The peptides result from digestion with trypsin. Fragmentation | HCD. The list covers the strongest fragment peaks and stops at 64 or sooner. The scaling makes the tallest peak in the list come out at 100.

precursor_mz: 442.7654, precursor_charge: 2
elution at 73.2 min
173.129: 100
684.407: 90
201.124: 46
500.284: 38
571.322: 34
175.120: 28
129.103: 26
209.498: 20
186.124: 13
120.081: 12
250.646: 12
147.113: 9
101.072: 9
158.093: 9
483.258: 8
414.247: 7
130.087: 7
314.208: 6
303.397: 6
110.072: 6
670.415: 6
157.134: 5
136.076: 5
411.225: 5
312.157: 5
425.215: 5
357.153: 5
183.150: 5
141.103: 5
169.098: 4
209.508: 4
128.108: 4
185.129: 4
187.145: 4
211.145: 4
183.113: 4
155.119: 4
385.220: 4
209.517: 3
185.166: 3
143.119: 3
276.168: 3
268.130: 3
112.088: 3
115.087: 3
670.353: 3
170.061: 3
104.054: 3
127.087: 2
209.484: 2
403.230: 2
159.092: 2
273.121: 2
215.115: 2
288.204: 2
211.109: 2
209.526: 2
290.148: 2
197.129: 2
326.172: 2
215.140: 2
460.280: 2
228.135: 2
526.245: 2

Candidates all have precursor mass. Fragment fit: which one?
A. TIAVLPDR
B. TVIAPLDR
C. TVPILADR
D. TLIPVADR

TVIAPLDR (B).

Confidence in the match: firm
Matched peaks: y1 = 175.120 | y2 = 290.148 | y3 = 403.230 | y4 = 500.284 | y4²⁺ = 250.646 | y5 = 571.322 | y6 = 684.407 | b2 = 201.124 | b3 = 314.208 | y1-NH3 = 158.093 | y2-NH3 = 273.121 | y3-H2O = 385.220 | y4-NH3 = 483.258 | b2-H2O = 183.113 | a2 = 173.129 | int(AP-CO) = 141.103 | int(IA-CO) = 157.134 | int(AP) = 169.098 | int(PL-CO) = 183.150 | int(IA) = 185.129 | int(PL) = 211.145 | int(PLD) = 326.172 | R-NH3 immonium = 112.088